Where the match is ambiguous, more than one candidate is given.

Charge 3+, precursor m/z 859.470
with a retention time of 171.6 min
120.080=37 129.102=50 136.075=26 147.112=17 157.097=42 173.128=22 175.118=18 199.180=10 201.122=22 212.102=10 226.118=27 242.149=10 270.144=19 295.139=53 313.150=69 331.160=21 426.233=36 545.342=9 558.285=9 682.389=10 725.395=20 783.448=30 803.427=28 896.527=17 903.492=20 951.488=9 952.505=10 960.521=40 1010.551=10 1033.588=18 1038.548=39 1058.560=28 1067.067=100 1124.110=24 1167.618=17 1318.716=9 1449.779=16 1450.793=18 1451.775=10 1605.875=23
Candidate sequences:
  (+43.01)-LSSLGGVNSLGVSSLEHITHSLLGR | good, 90%
Calculated monoisotopic mass: 2575.3718 Da
Peak labels:
mz,ion
129.102,a1
157.097,b1
173.128,SL-CO internal
175.118,y1
201.122,SL internal
226.118,b2-H2O
313.150,b3-H2O
331.160,b3
426.233,b4-H2O
545.342,y5
558.285,b6
682.389,y6
725.395,y13^2
783.448,y7
803.427,y15^2
896.527,y8
903.492,y17^2
960.521,y18^2
1033.588,y9
1038.548,y20^2
1058.560,y21-NH3^2
1067.067,y21^2
1449.779,y13
1450.793,y13+i
1605.875,y15

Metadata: Origin (species): Homo sapiens. Conditions of this sample: run type: fraction series; strain: HEK293; material: cells; dose: 1 mg peptide; fraction: 04. Digest: trypsin. Dissociation method: HCD.